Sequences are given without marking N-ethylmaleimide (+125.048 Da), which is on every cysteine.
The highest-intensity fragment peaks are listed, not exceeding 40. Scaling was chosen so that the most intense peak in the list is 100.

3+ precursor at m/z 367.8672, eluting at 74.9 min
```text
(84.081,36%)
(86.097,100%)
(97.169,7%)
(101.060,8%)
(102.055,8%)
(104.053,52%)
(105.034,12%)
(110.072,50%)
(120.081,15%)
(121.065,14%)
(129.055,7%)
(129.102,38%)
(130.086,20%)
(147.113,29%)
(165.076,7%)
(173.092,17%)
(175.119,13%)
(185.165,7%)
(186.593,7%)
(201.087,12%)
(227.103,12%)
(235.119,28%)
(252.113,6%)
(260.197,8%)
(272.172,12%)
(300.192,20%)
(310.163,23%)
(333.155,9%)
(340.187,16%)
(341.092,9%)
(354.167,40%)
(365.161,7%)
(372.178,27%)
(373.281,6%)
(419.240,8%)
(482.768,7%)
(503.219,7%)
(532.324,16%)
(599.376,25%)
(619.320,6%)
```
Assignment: HPHMPELIK (secure)
Molecular formula: C50H80N14O12S; Error: -0.3 ppm; Protein: DNA-directed RNA polymerase I subunit RPA2 (Polr1B, P20028); Protein positions: 789-797; Organism: Drosophila melanogaster
Interpreted peaks: 147.11 y1; 260.20 y2; 373.28 y3; 599.38 y5; 300.19 y5^2+; 482.77 y8^2+; 235.12 b2; 372.18 b3; 186.59 b3^2+; 503.22 b4; 252.11 b4^2+; 365.16 b6^2+; 129.10 y1-18; 130.09 y1-17; 354.17 b3-18; 227.10 PE internal; 340.19 PEL internal; 84.08 immonium K-17; 86.10 immonium L/I; 102.06 immonium E; 104.05 immonium M; 110.07 immonium H

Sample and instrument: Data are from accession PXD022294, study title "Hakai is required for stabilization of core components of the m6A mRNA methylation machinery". The biological material was derived from Drosophila melanogaster. Sample conditions: strain: S2R+; material: cells; genotype: control knockdown (lacZ dsRNA). The peptides result from digestion with trypsin. Spectra were recorded on Q Exactive Plus using HCD fragmentation.